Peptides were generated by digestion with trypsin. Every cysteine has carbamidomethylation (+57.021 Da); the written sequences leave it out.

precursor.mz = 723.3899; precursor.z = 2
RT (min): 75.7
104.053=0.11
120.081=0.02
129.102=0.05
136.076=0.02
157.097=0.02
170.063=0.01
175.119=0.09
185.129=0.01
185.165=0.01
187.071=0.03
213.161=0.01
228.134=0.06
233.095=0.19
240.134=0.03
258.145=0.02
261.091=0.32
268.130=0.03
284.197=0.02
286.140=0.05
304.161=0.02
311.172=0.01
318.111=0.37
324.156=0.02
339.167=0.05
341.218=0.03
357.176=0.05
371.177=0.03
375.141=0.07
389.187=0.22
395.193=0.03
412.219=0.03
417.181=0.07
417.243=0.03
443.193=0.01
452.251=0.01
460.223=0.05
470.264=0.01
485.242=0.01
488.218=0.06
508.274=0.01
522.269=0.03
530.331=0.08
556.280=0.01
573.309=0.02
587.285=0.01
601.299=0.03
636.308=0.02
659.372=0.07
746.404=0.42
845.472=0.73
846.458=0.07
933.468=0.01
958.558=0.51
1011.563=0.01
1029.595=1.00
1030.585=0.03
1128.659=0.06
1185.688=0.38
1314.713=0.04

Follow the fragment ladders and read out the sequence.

Precursor (2+) at m/z 723.3899: neutral mass 1444.765 Da.

We read the y series from the C-terminus, starting from water plus a proton (19.018):
y1 175.119: +156.101 = R
y2 304.161: +129.042 = E
y3 417.243: +113.082 = L/I
y4 530.331: +113.088 = L/I
y5 659.372: +129.041 = E
y6 746.404: +87.032 = S
y7 845.472: +99.068 = V
y8 958.558: +113.086 = L/I
y9 1029.595: +71.037 = A
y10 1128.659: +99.064 = V
y11 1185.688: +57.029 = G
Delta mass, final y ion to intact peptide (MH+): 260.08 = a gap that fits E + M (order open)

b ions in order from the N-terminus, measured from a proton (1.007):
b2 261.091: +260.084 = a gap that fits E + M (order open)
b3 318.111: +57.020 = G
b4 417.181: +99.070 = V
b5 488.218: +71.037 = A
b6 601.299: +113.081 = L/I

The steps fix [gap 260.084]GVALVSELLER, where a mass stands for residues that they leave open. L stands for leucine or isoleucine, which have the same mass.

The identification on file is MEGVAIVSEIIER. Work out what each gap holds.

260.084: ME, 260.083 by calculation
The peptide's calculated mass is 1444.760 Da.

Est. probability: 99%
Annotation: 1029.595: y9, 845.472: y7, 958.558: y8, 746.404: y6, 1185.688: y11, 318.111: b3, 261.091: b2, 389.187: a4, 233.095: a2, 104.053: imm M, 175.119: y1, 530.331: y4, 659.372: y5, 417.181: b4, 228.134: int(GVA), 488.218: b5, 1128.659: y10, 460.223: a5, 357.176: int(EGVA), 129.102: int(GV-CO), 286.140: int(EGV), 268.130: int(EGV-H2O), 417.243: y3, 601.299: b6, 187.071: int(EG), 341.218: int(GVAI), 573.309: a6, 284.197: int(VAI), 157.097: int(GV), 304.161: y2, 185.165: int(IV-CO), 213.161: int(IV), 185.129: int(AI)